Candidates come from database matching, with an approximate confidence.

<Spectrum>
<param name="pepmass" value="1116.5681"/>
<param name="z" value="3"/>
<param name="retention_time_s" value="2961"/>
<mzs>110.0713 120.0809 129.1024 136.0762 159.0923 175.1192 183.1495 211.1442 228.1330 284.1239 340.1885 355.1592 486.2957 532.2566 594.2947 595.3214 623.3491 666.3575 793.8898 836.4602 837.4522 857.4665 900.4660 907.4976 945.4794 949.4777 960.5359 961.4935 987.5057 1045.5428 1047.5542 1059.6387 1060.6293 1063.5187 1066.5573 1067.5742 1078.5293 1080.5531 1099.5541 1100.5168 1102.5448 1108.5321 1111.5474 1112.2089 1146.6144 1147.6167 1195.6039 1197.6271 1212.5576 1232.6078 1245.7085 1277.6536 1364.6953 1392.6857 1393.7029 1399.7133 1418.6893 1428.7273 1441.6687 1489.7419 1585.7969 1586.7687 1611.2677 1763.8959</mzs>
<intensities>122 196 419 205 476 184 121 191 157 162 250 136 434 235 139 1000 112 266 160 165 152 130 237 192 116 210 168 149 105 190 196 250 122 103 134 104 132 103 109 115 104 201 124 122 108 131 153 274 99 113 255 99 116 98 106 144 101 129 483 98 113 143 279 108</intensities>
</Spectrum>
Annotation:
ion	m/z
y4	486.2957
y7 +EEL	857.4665
y9 +TS	1045.5428
y14	1585.7969
y25(2+)	1393.7029
b9	1047.5542
b10 +V	1146.6144
b11 +M	1277.6536
b12 +D	1392.6857
y1-H2O	129.1024
imm(F)	120.0809
imm(W)	159.0923
b10 isotope	1147.6167
Call: AMFIVSRLEVMDLADAPADAWTSEELPELK (prob. 90%)
Mods: none; Explained intensity: 23%; Cleavages seen: 9 of 29; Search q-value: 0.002; Source protein: Isoleucine--tRNA ligase (ileS, Q72AR5); Species: Nitratidesulfovibrio vulgaris; Neutral mass: 3346.682 Da; Residues the ladder does not order: A1-V5, S6-E9, L13-A16, P17-W21, T22-S23, E24-L26, P27-K30

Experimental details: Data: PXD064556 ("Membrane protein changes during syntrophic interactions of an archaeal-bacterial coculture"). Organisms in this study: Nitratidesulfovibrio vulgaris str. Hildenborough and Methanococcus maripaludis S2. Recorded for this sample: material: whole cells; medium: CCMA medium, anaerobic, 37 °C; time: stationary phase. Proteins were subjected to digestion with trypsin. Acquisition: HCD on Orbitrap Exploris 480.